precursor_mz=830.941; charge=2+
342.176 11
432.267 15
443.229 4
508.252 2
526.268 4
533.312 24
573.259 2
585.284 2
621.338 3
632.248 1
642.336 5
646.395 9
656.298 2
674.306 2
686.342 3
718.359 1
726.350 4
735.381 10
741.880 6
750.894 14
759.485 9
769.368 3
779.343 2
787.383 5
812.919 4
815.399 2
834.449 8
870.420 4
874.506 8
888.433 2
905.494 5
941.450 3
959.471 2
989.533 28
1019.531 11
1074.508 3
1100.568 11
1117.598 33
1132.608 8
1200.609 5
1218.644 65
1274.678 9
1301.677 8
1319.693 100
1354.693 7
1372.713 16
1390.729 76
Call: AAQATTQDDLLTWVK
Conf.: probable, 90%
Mods: none
Calculated mass: 1659.8468 Da
Matched intensity: 78%
Cleavages seen: 10 of 14
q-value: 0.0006
Observed mass: 1659.867 Da
Order not shown by the fragments: A1-Q3, W13-K15
Matched peaks:
1319.693: y(11)
1390.729: y(12)
1218.644: y(10)
1117.598: y(9)
989.533: y(8)
533.312: y(4)
1372.713: y(12)-H2O
432.267: y(3)
750.894: y(13)-H2O 2+
342.176: b(4)
1100.568: y(9)-NH3
646.395: y(5)
759.485: y(6)
874.506: y(7)
1301.677: y(11)-H2O
526.268: b(6)-H2O
443.229: b(5)
Probable second peptide in the scan: SAEYM(+15.99)THAPLGSLNSVGGVATEINAVNYVSPR/4 at m/z 830.92, with y(5) 621.338, y(6) 735.381, y(7) 834.449, y(8) 905.494, y(9) 1019.531

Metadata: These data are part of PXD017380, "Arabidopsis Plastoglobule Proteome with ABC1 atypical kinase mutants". organism=Arabidopsis thaliana. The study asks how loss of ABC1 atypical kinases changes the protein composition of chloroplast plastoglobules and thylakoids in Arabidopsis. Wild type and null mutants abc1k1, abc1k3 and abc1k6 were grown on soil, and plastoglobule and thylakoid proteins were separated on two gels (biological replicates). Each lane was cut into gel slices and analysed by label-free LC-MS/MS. Sample conditions: strain: Col-0; time: 2.5 weeks growth; medium: soil, 16 hour photoperiod. The peptides come from proteins digested with trypsin. The mass spectrometer was Q Exactive.